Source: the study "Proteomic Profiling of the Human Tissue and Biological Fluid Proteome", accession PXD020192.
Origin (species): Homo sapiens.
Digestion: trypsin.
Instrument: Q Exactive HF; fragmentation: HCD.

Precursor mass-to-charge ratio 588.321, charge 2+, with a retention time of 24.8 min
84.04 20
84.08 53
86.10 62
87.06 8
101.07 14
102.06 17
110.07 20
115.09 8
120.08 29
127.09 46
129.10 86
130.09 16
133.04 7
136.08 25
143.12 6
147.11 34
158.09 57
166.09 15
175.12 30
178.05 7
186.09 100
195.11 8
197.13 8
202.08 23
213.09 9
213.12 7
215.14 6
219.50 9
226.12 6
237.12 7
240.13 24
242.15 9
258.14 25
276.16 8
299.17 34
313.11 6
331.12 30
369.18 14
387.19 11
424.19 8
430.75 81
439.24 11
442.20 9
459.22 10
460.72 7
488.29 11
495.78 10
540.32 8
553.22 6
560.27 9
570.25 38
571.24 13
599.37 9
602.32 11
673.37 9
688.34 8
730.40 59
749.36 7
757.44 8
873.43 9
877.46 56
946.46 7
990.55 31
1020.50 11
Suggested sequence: (+57.02)-GALFGANANRK (prob. 0.60); alternatively another sequence or form (prob. 0.40)
What each peak is:
84.04 20 n/a
84.08 53 immonium K-NH3
86.10 62 immonium L/I
87.06 8 a1
101.07 14 n/a
102.06 17 n/a
110.07 20 n/a
115.09 8 n/a
120.08 29 immonium F
127.09 46 n/a
129.10 86 y1-H2O
130.09 16 y1-NH3
133.04 7 n/a
136.08 25 n/a
143.12 6 n/a
147.11 34 y1
158.09 57 a2
166.09 15 n/a
175.12 30 n/a
178.05 7 n/a
186.09 100 b2
195.11 8 n/a
197.13 8 n/a
202.08 23 n/a
213.09 9 n/a
213.12 7 n/a
215.14 6 n/a
219.50 9 n/a
226.12 6 n/a
237.12 7 n/a
240.13 24 n/a
242.15 9 n/a
258.14 25 n/a
276.16 8 n/a
299.17 34 b3
313.11 6 n/a
331.12 30 n/a
369.18 14 n/a
387.19 11 n/a
424.19 8 n/a
430.75 81 n/a
439.24 11 y8²⁺
442.20 9 n/a
459.22 10 n/a
460.72 7 n/a
488.29 11 y4
495.78 10 y9²⁺
540.32 8 n/a
553.22 6 n/a
560.27 9 n/a
570.25 38 n/a
571.24 13 n/a
599.37 9 n/a
602.32 11 n/a
673.37 9 y6
688.34 8 b7
730.40 59 y7
749.36 7 n/a
757.44 8 n/a
873.43 9 b9
877.46 56 y8
946.46 7 n/a
990.55 31 y9
1020.50 11 n/a